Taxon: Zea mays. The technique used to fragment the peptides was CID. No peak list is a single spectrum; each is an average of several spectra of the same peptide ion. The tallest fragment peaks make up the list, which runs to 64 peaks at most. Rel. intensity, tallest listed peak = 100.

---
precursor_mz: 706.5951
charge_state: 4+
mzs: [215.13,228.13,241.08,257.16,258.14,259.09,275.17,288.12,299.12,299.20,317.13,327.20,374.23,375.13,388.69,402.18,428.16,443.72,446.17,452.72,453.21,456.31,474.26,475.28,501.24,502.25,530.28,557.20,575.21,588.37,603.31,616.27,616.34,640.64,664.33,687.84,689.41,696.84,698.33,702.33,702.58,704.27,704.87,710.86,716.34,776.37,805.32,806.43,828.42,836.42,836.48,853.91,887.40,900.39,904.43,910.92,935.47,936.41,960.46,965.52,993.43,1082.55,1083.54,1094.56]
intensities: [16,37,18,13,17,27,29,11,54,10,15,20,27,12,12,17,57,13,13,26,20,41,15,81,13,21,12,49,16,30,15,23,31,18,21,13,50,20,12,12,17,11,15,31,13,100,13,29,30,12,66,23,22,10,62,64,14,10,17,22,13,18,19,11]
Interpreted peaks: y4 = 456.31; y5 +C[Carbamidomethyl] = 616.34; y6 +C[Carbamidomethyl] = 776.37; y6^2 = 388.69; y7 +Q = 904.43; y7^2 = 452.72; y8^2 +V = 502.25; b4 = 402.18; b5 +V = 501.24; b6 +D = 616.27; b8 +VL = 828.42; b17^2 = 853.91; b18^2 +N = 910.92; b19^2 +V = 960.46; y7-NH3 = 887.40; p-NH3^4 = 702.33; int(C[Carbamidomethyl]VD) = 375.13; int(AC[Carbamidomethyl]VD) = 446.17; y7^2 M+1 = 453.21; p-NH3^4 M+1 = 702.58
Interpretation: LGAC[Carbamidomethyl]VDVLGNEVHVGDANVQC[Carbamidomethyl]C[Carbamidomethyl]PLVK, high
Modifications: carbamidomethylation on C4, carbamidomethylation on C21 and carbamidomethylation on C22 | Bond coverage: 10 of 25 | Residues the ladder does not order: L1-C4, V7-L8, G9-A17, P23-K26